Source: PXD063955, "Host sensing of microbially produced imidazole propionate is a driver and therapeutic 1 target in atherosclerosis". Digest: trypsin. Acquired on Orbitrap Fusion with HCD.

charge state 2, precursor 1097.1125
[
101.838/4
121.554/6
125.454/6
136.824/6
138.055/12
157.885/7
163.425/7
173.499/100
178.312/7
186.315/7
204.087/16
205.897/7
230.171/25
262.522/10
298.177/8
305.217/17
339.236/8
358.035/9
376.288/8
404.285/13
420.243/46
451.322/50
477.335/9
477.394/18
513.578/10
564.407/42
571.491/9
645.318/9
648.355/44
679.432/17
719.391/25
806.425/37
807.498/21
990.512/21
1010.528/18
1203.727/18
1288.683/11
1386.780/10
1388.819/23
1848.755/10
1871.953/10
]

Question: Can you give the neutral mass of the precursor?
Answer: 2192.210 Da, which is the difference m/z − 1.00728 multiplied by 2.

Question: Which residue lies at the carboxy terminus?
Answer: K, that is, lysine.

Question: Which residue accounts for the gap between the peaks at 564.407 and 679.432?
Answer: It works out to 115.025, which fits aspartate (D) (residue mass 115.027).

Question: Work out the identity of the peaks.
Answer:
451.322,y1
564.407,y2
679.432,y3
807.498,y4
1203.727,y8
420.243,b1
648.355,b3
719.391,b4
806.425,b5
990.512,b7
298.177,SPL internal
305.217,whole tag

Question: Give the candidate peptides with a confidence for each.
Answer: {"[TMTpro]-DIDASPSPLSVQDLK[TMTpro]": 0.99}

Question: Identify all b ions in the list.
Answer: b1, b3, b4, b5 and b7.

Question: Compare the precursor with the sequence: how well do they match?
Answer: That is an error of -3.7 ppm, since the calculated m/z is 1097.1166.